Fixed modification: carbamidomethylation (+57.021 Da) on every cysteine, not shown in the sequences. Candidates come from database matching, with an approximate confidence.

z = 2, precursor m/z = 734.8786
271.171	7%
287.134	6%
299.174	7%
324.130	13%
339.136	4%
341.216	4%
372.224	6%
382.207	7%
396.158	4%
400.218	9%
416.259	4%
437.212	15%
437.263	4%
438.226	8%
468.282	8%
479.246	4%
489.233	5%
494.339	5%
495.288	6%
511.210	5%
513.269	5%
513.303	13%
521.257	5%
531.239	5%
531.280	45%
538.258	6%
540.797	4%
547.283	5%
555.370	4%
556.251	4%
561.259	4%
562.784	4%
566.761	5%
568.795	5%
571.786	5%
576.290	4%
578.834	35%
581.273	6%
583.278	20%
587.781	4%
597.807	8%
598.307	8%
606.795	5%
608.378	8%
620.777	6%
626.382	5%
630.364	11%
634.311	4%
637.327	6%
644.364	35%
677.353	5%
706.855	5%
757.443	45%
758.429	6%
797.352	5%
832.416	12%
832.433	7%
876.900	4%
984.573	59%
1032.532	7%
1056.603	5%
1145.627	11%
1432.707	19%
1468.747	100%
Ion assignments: 324.130 -> b3; 416.259 -> y4; 437.212 -> b4; 513.269 -> y5-18; 531.280 -> y5; 538.258 -> b5; 630.364 -> y6; 637.327 -> b6; 832.416 -> y8; 1032.532 -> y10; 1145.627 -> y11
Best candidate: GHELTVSDVDGALR [secure, 99%]
Mods: none; Precursor error: +7.4 ppm; Bonds covered: 7 of 13; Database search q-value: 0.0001; Protein: PhoH-like protein (BruAb1_2128, Q57AB0); Species: Brucella abortus; Precursor neutral mass: 1467.743 Da; Residues the ladder does not order: G1-E3, S7-D8, G11-R14

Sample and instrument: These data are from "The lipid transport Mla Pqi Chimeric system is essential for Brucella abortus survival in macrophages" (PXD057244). Derived from Brucella abortus. Sample conditions: material: cell lysate; extract: Strep-tag affinity pull-down of MpcA (MagStrep XT beads). The proteins were cleaved with trypsin. Instrument of acquisition: timsTOF Pro.